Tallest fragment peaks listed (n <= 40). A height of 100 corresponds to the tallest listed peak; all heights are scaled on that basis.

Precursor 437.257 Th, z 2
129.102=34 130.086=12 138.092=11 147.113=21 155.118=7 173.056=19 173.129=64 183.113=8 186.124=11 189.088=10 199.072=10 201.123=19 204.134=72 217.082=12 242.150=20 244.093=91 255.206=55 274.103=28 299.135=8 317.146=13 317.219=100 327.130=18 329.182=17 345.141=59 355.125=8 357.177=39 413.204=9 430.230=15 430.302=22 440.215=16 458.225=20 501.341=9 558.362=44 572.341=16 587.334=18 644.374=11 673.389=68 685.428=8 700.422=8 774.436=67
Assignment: VTDGAILGK
Chance of being right: 99%
Other contenders: none close
Explained intensity: 76% | Bond coverage: 8 of 8 | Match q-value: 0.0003 | Source protein: Histone-lysine N-methyltransferase 2C (KMT2C, Q8NEZ4) | Position in protein: 1500-1508 | Precursor neutral mass: 872.499 Da | Order taken from the database: none
Matched peaks: 129.102 = y(1)-H2O; 130.086 = y(1)-NH3; 147.113 = y(1); 173.056 = DG internal; 173.129 = a(2); 183.113 = b(2)-H2O; 186.124 = y(2)-H2O; 189.088 = TD-CO internal; 199.072 = TD-H2O internal; 201.123 = b(2); 204.134 = y(2); 217.082 = TD internal; 242.150 = GAI internal; 244.093 = DGA internal; 274.103 = TDG internal; 317.219 = y(3); 345.141 = TDGA internal; 357.177 = DGAI internal; 430.302 = y(4); 501.341 = y(5); 558.362 = y(6); 673.389 = y(7); 774.436 = y(8)

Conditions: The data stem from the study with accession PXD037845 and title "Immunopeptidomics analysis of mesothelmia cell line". Biological source: Homo sapiens. Digestion enzyme: none used. The instrument used was Orbitrap Fusion.